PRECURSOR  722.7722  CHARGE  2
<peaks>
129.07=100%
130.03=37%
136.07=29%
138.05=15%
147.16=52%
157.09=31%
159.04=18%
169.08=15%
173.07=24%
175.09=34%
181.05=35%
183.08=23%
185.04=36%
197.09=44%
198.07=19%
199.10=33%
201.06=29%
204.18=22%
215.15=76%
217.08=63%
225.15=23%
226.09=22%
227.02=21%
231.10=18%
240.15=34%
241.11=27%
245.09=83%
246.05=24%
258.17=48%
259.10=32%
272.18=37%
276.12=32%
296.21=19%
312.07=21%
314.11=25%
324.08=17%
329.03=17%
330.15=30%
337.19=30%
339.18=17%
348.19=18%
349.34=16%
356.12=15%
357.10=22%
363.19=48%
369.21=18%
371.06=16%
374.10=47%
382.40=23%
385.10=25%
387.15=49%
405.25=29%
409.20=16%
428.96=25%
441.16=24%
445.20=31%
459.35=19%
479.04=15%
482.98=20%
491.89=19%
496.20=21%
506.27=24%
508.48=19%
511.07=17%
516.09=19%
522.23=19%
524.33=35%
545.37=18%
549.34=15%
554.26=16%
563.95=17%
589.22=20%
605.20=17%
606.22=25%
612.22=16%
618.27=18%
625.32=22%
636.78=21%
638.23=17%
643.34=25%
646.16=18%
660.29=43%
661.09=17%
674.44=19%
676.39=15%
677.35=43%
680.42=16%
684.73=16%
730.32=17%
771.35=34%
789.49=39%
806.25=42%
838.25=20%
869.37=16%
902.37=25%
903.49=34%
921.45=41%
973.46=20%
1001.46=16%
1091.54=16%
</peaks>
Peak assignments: y1 +K at 147.16 | y2 +E at 276.12 | y3 +E at 405.25 | y5 +S[Phospho]A at 643.34 | b2 +DE at 245.09 | b3 +E at 374.10 | b4 +A at 445.20 | y1-H2O at 129.07 | y5-H3PO4 at 545.37 | y6-H3PO4 at 660.29 | y7-H3PO4 at 789.49 | y8-H3PO4 at 902.37 | y9-H3PO4 at 973.46 | b3-H2O at 356.12 | a2 at 217.08
Best candidate: DEEALEDS[Phospho]AEEK - 99%
Elemental formula: C54H86N13O31P
Calculated monoisotopic mass: 1443.5290 Da
Precursor mass error: +0.6 ppm
From protein: Caveolae-associated protein 2 (Cavin2, Q63918)
Location: 211-222
Species: Mus musculus
Measured neutral mass: 1443.530 Da

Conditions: Sample origin: Mus musculus. These spectra were measured on Orbitrap Fusion Lumos. Fragment m/z values are accurate only to about 0.5.